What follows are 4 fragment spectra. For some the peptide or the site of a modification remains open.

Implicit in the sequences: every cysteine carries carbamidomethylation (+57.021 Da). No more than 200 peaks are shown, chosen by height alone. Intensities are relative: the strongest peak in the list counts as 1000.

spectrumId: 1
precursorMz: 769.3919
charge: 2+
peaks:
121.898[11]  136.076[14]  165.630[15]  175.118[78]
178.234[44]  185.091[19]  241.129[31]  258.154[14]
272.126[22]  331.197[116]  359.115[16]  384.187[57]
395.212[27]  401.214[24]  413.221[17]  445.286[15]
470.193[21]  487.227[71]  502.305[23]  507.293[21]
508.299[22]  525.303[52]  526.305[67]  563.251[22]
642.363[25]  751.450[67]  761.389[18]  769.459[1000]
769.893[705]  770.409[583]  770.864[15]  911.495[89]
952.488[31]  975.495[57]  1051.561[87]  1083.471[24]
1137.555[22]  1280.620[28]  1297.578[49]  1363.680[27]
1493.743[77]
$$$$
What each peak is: 175.118 is y1 | 401.214 is y3 | 642.363 is y5 | 952.488 is y7 | 1051.561 is y8 | 1280.620 is y10 | 258.154 is b2 | 487.227 is b4 | 1137.555 is b9 | 1363.680 is b11 | 384.187 is y3-NH3 | 241.129 is b2-NH3 | 470.193 is b4-NH3 | 136.076 is imm Y
Rank 1: TRNDVFYLQPER
Estimated probability: 99%
Monoisotopic mass: 1536.7685 Da
Cleavages seen: 6 of 11

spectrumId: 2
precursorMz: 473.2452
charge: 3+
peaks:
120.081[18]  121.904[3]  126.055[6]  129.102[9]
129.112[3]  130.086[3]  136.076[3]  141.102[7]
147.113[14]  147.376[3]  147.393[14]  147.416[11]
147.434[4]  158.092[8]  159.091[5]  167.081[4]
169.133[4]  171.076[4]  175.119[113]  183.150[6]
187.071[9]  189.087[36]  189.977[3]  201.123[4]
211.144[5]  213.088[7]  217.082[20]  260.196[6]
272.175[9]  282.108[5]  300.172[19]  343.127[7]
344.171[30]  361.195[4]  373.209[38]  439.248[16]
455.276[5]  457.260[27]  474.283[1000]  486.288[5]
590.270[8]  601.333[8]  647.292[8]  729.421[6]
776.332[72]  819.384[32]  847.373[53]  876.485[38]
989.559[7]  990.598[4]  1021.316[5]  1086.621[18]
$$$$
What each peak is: 147.113 is y1 | 373.209 is y3 | 486.288 is y4 | 729.421 is y6 | 876.485 is y7 | 989.559 is y8 | 1086.621 is y9 | 601.333 is y10^2 | 217.082 is b2 | 129.102 is y1-H2O | 130.086 is y1-NH3 | 189.087 is a2 | 120.081 is imm F
Rank 1: SEDPLFDKLPEK
Estimated probability: 99%
Monoisotopic mass: 1416.7137 Da
Cleavages seen: 8 of 11

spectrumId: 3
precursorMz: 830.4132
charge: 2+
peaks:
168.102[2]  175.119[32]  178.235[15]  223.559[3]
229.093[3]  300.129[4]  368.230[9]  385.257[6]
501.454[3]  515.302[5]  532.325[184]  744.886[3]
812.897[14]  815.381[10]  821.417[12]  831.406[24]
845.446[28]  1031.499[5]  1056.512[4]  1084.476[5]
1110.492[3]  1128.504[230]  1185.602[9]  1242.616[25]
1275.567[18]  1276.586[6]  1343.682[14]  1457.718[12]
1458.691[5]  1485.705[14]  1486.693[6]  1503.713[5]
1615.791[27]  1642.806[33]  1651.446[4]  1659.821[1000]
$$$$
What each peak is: 175.119 is y1 | 385.257 is y3 | 532.325 is y4 | 845.446 is y7 | 744.886 is y15^2 | 229.093 is b4 | 300.129 is b5 | 815.381 is b11 | 1128.504 is b14 | 1275.567 is b15 | 1485.705 is b17 | 368.230 is y3-NH3 | 515.302 is y4-NH3 | 1185.602 is y11-NH3 | 1242.616 is y12-NH3 | 1343.682 is y13-NH3 | 1110.492 is b14-H2O | 1457.718 is a17 | 821.417 is parent-H2O^2 | 1659.821 is parent
Rank 1: GGGGATGGGSRPTDFPLR
Estimated probability: 60%
Other contenders: none of these - 40%

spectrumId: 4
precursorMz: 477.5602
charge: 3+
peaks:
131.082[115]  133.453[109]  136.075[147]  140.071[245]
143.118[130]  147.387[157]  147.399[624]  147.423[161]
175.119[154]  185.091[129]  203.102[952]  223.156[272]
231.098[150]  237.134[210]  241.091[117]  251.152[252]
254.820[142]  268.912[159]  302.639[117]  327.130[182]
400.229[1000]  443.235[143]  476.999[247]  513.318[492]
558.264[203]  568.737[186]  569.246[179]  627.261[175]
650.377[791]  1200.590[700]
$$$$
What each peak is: 175.119 is y1 | 400.229 is y3 | 513.318 is y4 | 650.377 is y5 | 1200.590 is y10 | 231.098 is b2 | 203.102 is a2 | 223.156 is HL-CO internal | 251.152 is HL internal | 136.075 is imm Y
Rank 1: TESADNYHLPQR
Estimated probability: 90%
Monoisotopic mass: 1429.6586 Da
Cleavages seen: 5 of 11

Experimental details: The study's record names Spodoptera frugiperda and Trichoplusia ni. Proteins were subjected to digestion with trypsin. These are deconvoluted peaks, so an ion of higher charge, the precursor included, can appear at its 1+ m/z.